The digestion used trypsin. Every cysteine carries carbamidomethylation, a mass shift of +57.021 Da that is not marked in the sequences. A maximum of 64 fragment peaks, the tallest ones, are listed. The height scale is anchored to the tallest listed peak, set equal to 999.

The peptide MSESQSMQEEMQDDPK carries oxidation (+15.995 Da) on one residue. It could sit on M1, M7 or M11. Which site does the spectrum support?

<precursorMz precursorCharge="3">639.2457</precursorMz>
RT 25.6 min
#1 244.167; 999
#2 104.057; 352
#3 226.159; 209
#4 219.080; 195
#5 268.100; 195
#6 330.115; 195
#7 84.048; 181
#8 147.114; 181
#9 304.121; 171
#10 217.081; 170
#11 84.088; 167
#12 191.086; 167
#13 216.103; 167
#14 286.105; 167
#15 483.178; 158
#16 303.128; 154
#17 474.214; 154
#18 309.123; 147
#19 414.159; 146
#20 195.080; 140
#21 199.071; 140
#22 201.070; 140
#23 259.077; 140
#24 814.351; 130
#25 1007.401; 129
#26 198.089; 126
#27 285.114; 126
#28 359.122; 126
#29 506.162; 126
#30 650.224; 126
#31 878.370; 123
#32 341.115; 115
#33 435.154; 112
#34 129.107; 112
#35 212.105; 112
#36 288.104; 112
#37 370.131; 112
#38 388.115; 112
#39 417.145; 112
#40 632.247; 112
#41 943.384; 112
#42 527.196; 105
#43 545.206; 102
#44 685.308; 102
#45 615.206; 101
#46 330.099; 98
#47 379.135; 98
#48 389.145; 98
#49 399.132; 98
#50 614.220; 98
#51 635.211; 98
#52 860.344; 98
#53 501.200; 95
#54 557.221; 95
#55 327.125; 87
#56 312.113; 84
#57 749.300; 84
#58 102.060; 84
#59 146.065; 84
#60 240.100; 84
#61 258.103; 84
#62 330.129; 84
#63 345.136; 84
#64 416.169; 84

Site: M11. Peptide: MSESQSMQEEM[+15.9949]QDDPK. ion(s): y6 at 749.300, y7 at 878.370 and y8 at 1007.401 | fits: M11 | does not fit: M7. M11 fits b2 at 219.080, y7 at 878.370 and y8 at 1007.401; the alternative, M1, fails to.

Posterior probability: 0.99
Fragment annotation:
147.114: y1
191.086: a2
201.070: b2-H2O
219.080: b2
244.167: y2
330.115: b3-H2O
359.122: internal QDD
417.145: b4-H2O
435.154: b4
474.214: y4
545.206: b5-H2O
749.300: y6
860.344: y7-H2O
878.370: y7
1007.401: y8